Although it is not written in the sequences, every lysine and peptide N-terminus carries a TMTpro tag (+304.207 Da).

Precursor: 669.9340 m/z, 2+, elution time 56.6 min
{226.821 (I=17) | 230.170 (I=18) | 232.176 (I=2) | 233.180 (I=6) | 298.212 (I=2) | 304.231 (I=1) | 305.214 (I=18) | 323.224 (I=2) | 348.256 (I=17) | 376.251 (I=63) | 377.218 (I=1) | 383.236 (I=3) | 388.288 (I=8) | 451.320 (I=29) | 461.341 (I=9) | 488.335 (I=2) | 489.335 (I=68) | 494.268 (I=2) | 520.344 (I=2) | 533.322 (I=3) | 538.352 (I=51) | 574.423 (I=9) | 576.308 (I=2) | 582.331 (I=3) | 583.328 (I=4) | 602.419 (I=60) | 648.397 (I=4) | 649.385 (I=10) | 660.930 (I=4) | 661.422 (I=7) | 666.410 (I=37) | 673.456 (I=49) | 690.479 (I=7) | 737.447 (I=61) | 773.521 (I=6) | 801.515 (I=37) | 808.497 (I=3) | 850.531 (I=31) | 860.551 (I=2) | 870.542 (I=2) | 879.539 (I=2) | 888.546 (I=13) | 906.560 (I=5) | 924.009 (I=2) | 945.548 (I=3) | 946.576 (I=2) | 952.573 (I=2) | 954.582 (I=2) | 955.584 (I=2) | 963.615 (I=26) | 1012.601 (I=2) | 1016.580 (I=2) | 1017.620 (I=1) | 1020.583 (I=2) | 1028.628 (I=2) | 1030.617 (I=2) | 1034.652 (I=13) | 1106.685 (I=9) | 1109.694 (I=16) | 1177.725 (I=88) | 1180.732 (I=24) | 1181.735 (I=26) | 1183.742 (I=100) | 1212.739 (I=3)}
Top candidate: ALLAQSK
Confidence: 0.99
Other candidates: nothing close
PTMs: only the fixed ones
Formula: C48[13C]14H109N11[15N]4O16
Precursor mass error: +0.5 ppm
Matched intensity: 61%
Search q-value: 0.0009
Precursor neutral mass: 1337.853 Da
Order not shown by the fragments: none
Ions assigned: 298.212 is internal LLA, 305.214 is intact tag, 348.256 is a1, 376.251 is b1, 451.320 is y1, 461.341 is a2, 489.335 is b2, 520.344 is y2-H2O, 538.352 is y2, 574.423 is a3, 602.419 is b3, 648.397 is y3-H2O, 649.385 is y3-NH3, 660.930 is precursor-H2O++, 661.422 is precursor-NH3++, 666.410 is y3, 673.456 is b4, 737.447 is y4, 773.521 is a5, 801.515 is b5, 850.531 is y5, 860.551 is a6, 870.542 is b6-H2O, 888.546 is b6, 963.615 is y6

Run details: The sample analysed here came from Bdellovibrio bacteriovorus HD100. Conditions of this sample: strain: HD100 and K-12 MG1655; material: cell pellet; genotype: wild type; medium: Ca/HEPES buffer. Protease used: trypsin. Instrument for these spectra: Orbitrap Fusion Lumos.